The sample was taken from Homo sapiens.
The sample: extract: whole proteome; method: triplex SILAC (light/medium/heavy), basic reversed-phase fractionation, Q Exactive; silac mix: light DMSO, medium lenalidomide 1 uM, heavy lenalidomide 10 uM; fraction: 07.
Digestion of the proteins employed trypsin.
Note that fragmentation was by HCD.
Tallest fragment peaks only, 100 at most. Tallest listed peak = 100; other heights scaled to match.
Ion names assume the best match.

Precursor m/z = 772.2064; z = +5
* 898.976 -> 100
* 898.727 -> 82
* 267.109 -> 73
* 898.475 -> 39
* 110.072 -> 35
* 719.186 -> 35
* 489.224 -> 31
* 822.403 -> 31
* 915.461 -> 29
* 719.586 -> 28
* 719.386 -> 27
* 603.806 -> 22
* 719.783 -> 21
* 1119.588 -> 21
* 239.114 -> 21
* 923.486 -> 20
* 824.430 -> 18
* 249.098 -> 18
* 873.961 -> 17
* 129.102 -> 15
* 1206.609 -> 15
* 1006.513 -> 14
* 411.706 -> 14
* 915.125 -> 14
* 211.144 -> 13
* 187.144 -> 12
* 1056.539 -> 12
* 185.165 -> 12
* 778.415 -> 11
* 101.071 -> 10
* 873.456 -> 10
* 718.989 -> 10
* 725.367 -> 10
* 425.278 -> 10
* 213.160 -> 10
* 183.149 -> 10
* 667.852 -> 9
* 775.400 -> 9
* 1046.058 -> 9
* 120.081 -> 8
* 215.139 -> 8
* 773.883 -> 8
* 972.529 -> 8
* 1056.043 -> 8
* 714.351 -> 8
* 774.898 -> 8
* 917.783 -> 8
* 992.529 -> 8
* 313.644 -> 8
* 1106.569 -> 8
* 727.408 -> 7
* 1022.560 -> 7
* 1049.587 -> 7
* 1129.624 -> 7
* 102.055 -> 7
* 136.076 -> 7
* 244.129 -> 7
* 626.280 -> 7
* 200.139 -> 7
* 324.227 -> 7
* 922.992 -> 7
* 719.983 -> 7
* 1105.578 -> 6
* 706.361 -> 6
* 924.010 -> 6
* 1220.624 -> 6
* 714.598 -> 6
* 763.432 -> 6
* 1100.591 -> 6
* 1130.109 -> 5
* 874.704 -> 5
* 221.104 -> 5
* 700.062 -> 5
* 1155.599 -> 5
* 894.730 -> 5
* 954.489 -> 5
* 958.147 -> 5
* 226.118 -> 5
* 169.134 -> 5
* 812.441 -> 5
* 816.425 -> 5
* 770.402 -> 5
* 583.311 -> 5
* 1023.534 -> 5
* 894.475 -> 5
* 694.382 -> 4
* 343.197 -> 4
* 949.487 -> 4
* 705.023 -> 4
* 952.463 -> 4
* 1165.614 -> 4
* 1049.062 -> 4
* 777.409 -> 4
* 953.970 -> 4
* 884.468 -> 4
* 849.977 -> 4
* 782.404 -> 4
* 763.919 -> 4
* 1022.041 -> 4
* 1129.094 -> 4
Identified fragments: 489.224 is y4, 626.280 is y5, 313.644 is y5²⁺, 822.403 is y7, 411.706 is y7²⁺, 1206.609 is y11, 603.806 is y11²⁺, 667.852 is y12²⁺, 725.367 is y13²⁺, 774.898 is y14²⁺, 824.430 is y15²⁺, 873.961 is y16²⁺, 923.486 is y17²⁺, 718.989 is y33⁵⁺, 267.109 is b2, 727.408 is b13²⁺, 884.468 is b16²⁺, 1006.513 is b18²⁺, 1056.043 is b19²⁺, 1105.578 is b20²⁺, 770.402 is b21³⁺, 249.098 is b2-H2O, 714.351 is b7-H2O, 239.114 is a2, 343.197 is internal-VDK, 102.055 is E immonium, 110.072 is H immonium, 719.186 is y33⁵⁺ isotope, 719.386 is y33⁵⁺ 2nd isotope, 719.586 is y33⁵⁺ 3rd isotope, 775.400 is y14²⁺ isotope, 1056.539 is b19²⁺ isotope
Putative IDs:
  HEPPVTAEPIRLLAENEDVVVVDKPSSIPVHPC[+57.0215]GR (fairly high)
Mods: carbamidomethylation on C33 | Backbone bonds with an ion: 13 of 34 | Protein: Pseudouridylate synthase RPUSD2 (RPUSD2, Q8IZ73) | Protein positions: 214-248 | Measured neutral mass: 3855.996 Da